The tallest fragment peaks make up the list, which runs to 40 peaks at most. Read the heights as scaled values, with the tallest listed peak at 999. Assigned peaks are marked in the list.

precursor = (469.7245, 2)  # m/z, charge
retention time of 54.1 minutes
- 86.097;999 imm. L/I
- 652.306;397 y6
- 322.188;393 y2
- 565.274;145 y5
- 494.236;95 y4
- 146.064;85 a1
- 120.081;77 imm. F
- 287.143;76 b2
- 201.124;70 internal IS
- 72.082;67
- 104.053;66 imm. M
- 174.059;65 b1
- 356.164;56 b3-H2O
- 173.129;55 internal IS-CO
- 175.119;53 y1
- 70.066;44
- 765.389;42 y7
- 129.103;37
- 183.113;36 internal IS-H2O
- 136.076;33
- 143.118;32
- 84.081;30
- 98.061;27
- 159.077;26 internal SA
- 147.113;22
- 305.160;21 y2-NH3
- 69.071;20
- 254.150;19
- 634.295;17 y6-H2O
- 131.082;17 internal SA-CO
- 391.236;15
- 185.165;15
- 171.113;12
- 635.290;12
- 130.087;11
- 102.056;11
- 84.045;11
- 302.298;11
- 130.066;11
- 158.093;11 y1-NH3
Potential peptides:
1) (ac)-MISAGDFR | almost certain
PTMs: acetylation on the N-terminus
Monoisotopic mass: 937.4328 Da
Error: +1.8 ppm
Matched intensity: 86%
Bonds covered: 6 of 7
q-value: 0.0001
Precursor neutral mass: 937.434 Da
Order not fixed by the main ion series: G5-D6

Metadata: Digested with trypsin.